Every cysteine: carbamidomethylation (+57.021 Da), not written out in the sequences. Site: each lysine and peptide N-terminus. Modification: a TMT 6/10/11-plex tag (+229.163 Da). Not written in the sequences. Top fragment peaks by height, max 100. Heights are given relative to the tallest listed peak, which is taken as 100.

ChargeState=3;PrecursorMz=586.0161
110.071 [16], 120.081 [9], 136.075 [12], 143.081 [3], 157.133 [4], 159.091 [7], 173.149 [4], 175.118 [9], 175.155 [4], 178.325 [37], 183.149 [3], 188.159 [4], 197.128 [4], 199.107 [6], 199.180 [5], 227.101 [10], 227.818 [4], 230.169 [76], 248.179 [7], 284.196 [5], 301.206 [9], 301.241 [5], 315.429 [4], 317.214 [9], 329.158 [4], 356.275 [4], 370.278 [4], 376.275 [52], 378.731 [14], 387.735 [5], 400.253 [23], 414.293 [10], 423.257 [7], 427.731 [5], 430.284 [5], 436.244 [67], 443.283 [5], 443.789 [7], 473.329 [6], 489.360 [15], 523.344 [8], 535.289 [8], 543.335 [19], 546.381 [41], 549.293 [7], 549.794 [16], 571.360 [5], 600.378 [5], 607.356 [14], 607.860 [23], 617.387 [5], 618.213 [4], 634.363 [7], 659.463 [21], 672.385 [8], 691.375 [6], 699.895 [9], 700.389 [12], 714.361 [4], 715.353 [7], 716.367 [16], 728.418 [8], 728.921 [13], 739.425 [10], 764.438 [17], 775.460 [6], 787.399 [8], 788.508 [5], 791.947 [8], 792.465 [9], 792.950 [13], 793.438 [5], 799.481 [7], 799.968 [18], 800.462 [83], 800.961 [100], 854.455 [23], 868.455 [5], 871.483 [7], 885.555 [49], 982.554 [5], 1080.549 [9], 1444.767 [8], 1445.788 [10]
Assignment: ALEGRDPELGLK (99%)
Molecular formula: C72[13C]8H136N18[15N]2O23; Theoretical neutral mass: 1755.0296 Da; Mass error: -1.8 ppm; Explained intensity: 42%; Species: Homo sapiens; Neutral mass: 1755.026 Da; Cleavage: one end was not made by the enzyme; Order not shown by the fragments: G4-R5
Identified fragments:
m/z 376.28: y1+
m/z 489.36: y2+
m/z 546.38: y3+
m/z 659.46: y4+
m/z 788.51: y5+
m/z 885.56: y6+
m/z 443.28: y6++
m/z 607.36: y9++
m/z 728.42: y11++
m/z 301.21: b1+
m/z 414.29: b2+
m/z 543.34: b3+
m/z 378.73: b5++
m/z 871.48: b6+
m/z 436.24: b6++
m/z 549.29: b8++
m/z 739.43: b5-NH3+
m/z 854.46: b6-NH3+
m/z 427.73: b6-NH3++
m/z 1080.55: b8-NH3+
m/z 284.20: int. LGL
m/z 329.16: int. GRD
m/z 230.17: tag ion
m/z 728.92: y11++ isotope

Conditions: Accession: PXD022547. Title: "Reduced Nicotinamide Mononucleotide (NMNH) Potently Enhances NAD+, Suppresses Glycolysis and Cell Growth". The specimen is from Homo sapiens. The sample: material: cultured cells. The digesting enzyme was trypsin. Spectra from Orbitrap Fusion Lumos, fragmentation method HCD.